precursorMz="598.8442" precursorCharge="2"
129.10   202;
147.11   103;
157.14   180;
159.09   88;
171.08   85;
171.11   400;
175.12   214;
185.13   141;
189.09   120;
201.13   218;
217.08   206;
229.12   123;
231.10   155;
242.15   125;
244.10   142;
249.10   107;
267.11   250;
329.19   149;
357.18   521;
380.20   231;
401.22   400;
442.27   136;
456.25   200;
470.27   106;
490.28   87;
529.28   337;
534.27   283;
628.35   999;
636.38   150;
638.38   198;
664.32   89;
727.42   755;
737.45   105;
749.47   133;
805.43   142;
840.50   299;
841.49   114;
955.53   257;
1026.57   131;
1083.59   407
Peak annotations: 175.12 y1 +R | 401.22 y3 +PE | 529.28 y4 +Q | 628.35 y5 +V | 727.42 y6 +V | 840.50 y7 +L | 955.53 y8 +D | 1026.57 y9 +A | 1083.59 y10 +G | 171.11 b2 +IG | 242.15 b3 +A | 357.18 b4 +D | 470.27 b5 +L | 329.19 a4 | 442.27 a5 | 201.13 internal DL-CO | 229.12 internal DL | 244.10 internal GAD
Peptide matches: {"IGADLVVQPER": 0.99}
Molecular formula: C52H89N15O17; Matched intensity: 63%; Precursor neutral mass: 1195.674 Da

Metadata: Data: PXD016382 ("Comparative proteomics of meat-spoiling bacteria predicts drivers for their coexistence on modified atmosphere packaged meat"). Sample conditions: material: bacterial cells; medium: meat simulation medium; time: exponential growth phase. Protein digestion was performed with trypsin. The measurements used Q Exactive HF-X as the mass spectrometer and HCD for fragmentation.